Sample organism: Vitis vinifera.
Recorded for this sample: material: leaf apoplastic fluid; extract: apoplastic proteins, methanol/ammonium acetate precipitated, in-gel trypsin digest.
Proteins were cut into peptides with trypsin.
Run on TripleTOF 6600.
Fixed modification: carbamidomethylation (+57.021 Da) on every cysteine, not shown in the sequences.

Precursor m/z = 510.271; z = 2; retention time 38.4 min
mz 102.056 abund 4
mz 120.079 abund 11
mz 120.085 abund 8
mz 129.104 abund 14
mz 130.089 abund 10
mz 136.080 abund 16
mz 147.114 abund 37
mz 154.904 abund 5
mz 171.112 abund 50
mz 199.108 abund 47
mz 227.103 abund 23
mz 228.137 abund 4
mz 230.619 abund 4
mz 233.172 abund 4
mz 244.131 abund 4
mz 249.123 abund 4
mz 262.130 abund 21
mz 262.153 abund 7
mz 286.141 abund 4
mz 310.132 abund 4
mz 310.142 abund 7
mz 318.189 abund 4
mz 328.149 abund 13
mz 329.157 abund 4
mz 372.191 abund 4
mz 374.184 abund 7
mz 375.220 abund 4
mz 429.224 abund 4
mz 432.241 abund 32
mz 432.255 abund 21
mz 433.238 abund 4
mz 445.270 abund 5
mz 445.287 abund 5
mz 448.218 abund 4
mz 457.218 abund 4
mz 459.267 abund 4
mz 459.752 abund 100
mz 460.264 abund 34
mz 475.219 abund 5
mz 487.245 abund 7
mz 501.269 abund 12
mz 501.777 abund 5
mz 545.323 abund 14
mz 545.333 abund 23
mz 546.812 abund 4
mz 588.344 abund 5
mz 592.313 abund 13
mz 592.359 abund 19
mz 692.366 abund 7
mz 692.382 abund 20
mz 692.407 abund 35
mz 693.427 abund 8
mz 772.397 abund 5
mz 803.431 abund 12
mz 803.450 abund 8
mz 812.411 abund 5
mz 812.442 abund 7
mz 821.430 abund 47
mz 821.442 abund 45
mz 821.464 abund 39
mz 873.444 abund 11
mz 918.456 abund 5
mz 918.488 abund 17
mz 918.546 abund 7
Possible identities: {"TPEFLGLDK": "good"}
Chemical formula: C47H74N10O15
Calculated monoisotopic mass: 1018.5335 Da
Explained intensity: 60%
Backbone bonds with an ion: 8 of 8
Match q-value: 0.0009
Peak labels: 147.114 y1, 262.130 y2, 375.220 y3, 432.241 y4, 545.333 y5, 692.407 y6, 821.442 y7, 918.488 y8, 459.752 y8^2, 199.108 b2, 328.149 b3, 475.219 b4, 873.444 b8, 129.104 y1-H2O, 130.089 y1-NH3, 244.131 y2-H2O, 803.431 y7-H2O, 310.142 b3-H2O, 457.218 b4-H2O, 171.112 a2, 501.269 precursor-H2O^2, 501.777 precursor-NH3^2, 227.103 PE internal, 286.141 GLD internal, 102.056 imm(E), 120.079 imm(F), 329.157 b3 M+1, 433.238 y4 M+1